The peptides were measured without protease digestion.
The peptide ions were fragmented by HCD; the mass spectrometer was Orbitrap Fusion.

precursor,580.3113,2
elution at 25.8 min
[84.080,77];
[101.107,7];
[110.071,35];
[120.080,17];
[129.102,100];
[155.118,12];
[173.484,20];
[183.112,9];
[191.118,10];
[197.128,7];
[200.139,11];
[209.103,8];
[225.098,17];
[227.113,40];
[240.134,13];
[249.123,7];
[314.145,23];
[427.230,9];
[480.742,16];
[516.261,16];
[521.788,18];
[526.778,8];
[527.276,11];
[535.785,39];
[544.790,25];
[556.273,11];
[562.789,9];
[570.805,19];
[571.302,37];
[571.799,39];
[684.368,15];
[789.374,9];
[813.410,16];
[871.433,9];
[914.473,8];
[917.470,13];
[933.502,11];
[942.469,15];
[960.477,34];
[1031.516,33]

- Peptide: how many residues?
  It contains 10 residues.

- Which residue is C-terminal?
  Alanine, i.e. A.

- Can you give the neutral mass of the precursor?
  1158.608 Da, the result of (m/z minus 1.00728) times 2.

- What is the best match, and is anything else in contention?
  KAFEKELSHA (prob. 99%)

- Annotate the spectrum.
  227.11 is y2 +HA | 314.15 is y3 +S | 427.23 is y4 +L | 556.27 is y5 +E | 684.37 is y6 +K | 813.41 is y7 +E | 960.48 is y8 +F | 480.74 is y8 2+ | 1031.52 is y9 +A | 516.26 is y9 2+ | 200.14 is b2 +KA | 933.50 is b8 | 535.79 is b9 2+ +H | 209.10 is y2-H2O | 942.47 is y8-H2O | 183.11 is b2-NH3 | 526.78 is b9-H2O 2+ | 527.28 is b9-NH3 2+ | 101.11 is a1 | 571.30 is precursor-H2O 2+ | 571.80 is precursor-NH3 2+ | 225.10 is internal SH | 84.08 is imm. K-NH3 | 110.07 is imm. H | 120.08 is imm. F

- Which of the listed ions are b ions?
  b2, b8 and b9.

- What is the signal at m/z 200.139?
  You are looking at b2 at m/z 200.139, which corresponds to the first 2 residues (KA), charge 1+.

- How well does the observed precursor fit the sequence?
  The calculated m/z is 580.3089, so the error is +4.1 ppm.

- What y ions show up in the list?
  y2, y3, y4, y5, y6, y7, y8 and y9.